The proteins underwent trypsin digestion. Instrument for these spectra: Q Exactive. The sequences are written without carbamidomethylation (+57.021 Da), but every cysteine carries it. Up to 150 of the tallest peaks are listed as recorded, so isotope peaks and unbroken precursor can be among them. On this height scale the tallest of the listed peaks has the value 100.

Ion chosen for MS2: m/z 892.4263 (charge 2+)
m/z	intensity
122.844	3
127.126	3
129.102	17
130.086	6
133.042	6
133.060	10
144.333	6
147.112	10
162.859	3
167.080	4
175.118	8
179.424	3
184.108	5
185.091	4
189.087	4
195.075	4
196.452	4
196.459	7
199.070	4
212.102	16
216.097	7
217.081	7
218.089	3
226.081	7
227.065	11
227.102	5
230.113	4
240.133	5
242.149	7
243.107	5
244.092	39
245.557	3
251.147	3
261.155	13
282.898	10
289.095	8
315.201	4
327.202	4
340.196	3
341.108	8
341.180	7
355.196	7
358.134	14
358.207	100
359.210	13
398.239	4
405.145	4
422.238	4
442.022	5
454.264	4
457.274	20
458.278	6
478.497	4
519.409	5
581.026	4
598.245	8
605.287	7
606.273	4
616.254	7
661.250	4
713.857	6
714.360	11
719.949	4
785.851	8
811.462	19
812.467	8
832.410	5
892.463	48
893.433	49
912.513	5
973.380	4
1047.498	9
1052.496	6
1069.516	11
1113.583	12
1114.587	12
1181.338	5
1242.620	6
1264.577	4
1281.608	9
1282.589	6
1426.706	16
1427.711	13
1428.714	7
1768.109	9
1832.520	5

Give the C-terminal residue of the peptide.
It is lysine (K).

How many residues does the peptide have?
Residue count: 17.

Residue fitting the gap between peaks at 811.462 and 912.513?
Spacing 101.051 -> threonine (T), residue mass 101.048.

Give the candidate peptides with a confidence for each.
DQNPSESNTPSAVVPNK
Conf.: very high

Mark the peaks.
y1-H2O 129.10 | y1-NH3 130.09 | y1 147.11 | internal PS-H2O 167.08 | internal NP-CO 184.11 | internal PS 185.09 | internal SE-CO 189.09 | internal SE-H2O 199.07 | internal NP 212.10 | a2 216.10 | internal SE 217.08 | b2-H2O 226.08 | b2-NH3 227.07 | internal QN 243.11 | b2 244.09 | y2 261.16 | y3-H2O 340.20 | b3-NH3 341.11 | y3-NH3 341.18 | internal PSAV 355.20 | b3 358.13 | y3 358.21 | y3 iso1 359.21 | internal PSAVV 454.26 | y4 457.27 | y4 iso1 458.28 | internal PSESNT 616.25 | y14(2+) 713.86 | y8 811.46 | y8 iso1 812.47 | y9 912.51 | b9 973.38 | y11 1113.58 | y11 iso1 1114.59 | y12 1242.62 | y14 1426.71 | y14 iso1 1427.71 | y14 iso2 1428.71

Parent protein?
Msx2-interacting protein (SPEN, A0A671YPP0), residues 2438 to 2454.

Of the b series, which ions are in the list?
b2, b3 and b9.